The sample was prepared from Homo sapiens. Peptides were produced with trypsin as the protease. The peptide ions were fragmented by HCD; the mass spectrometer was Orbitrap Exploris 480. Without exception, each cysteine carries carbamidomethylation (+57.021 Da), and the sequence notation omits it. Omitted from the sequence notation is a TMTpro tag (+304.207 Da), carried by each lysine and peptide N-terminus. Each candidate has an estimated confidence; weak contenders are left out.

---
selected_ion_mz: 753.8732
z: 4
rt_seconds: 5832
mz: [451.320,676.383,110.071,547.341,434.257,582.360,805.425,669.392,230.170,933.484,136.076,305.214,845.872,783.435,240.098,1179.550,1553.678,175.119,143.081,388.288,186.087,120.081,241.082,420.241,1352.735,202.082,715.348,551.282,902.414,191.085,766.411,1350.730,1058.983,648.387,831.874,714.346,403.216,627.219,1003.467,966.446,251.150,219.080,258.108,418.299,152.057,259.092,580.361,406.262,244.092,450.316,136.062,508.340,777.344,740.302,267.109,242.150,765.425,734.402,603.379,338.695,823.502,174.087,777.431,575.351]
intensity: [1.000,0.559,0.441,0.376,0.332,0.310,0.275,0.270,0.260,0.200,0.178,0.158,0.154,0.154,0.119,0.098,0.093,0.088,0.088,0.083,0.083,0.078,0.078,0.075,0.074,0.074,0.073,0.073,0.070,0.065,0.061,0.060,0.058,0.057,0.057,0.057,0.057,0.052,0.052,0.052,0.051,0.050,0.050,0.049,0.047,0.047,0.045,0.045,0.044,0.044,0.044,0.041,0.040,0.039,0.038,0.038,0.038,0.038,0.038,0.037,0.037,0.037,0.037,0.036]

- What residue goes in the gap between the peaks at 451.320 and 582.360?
  Spacing 131.040 -> methionine (M), residue mass 131.040.

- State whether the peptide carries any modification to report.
  No, nothing to report.

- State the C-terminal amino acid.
  Lysine, symbol K.

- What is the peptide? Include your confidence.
  ELEEQMDMNEHLQGQLNSMK
Match confidence: almost certain

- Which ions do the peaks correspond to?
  {"imm(H)": 110.071, "internal NS-CO": 174.087, "internal QG": 186.087, "internal SM-CO": 191.085, "internal NS": 202.082, "internal SM": 219.080, "internal EQ-H2O": 240.098, "internal EE-H2O": 241.082, "internal LQ": 242.150, "internal NE": 244.092, "internal HL": 251.150, "internal EQ": 258.108, "internal EE": 259.092, "internal EH": 267.109, "intact tag": 305.214, "a1": 406.262, "b1": 434.257, "y1": 451.320, "b2": 547.341, "y2": 582.360, "a3": 648.387, "y3": 669.392, "b3": 676.383, "y4-H2O": 765.425, "y4-NH3": 766.411, "a4": 777.431, "y4": 783.435, "b4": 805.425, "b11++": 845.872, "b12++": 902.414, "b5": 933.484, "b13++": 966.446, "b15++": 1058.983, "b7": 1179.550, "b10": 1553.678}

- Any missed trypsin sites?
  Zero.

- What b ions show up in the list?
  b1, b2, b3, b4, b5, b7, b10, b11, b12, b13 and b15.